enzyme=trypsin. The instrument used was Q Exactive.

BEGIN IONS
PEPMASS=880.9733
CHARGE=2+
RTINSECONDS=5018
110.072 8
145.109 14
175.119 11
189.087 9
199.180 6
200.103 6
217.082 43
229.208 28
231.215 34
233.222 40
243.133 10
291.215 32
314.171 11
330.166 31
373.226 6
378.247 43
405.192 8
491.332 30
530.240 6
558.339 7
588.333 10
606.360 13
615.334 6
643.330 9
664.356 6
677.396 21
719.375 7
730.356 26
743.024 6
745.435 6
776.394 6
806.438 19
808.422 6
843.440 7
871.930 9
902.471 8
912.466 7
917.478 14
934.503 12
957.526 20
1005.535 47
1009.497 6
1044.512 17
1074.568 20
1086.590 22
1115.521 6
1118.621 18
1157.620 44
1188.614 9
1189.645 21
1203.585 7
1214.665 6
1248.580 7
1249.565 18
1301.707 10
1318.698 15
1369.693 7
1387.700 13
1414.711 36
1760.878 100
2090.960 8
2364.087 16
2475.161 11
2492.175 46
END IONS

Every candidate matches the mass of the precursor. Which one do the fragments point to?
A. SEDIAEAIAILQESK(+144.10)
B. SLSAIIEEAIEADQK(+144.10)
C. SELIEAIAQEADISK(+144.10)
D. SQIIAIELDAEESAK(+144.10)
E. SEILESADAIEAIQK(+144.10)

C - SELIEAIAQEADISK(+144.10). Count the b and y ions that match: 3 for A, 2 for B, 14 for C, 1 for D and 6 for E.

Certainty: 99%
Labelled peaks: whole tag = 145.109 | a2 = 189.087 | b2 = 217.082 | y1 = 291.215 | int(IEA) = 314.171 | b3 = 330.166 | y2 = 378.247 | y3 = 491.332 | y4 = 606.360 | a6 = 615.334 | b6 = 643.330 | y5 = 677.396 | y6 = 806.438 | y7-NH3 = 917.478 | y7 = 934.503 | y8 = 1005.535 | y9 = 1118.621 | y10 = 1189.645 | y11 = 1318.698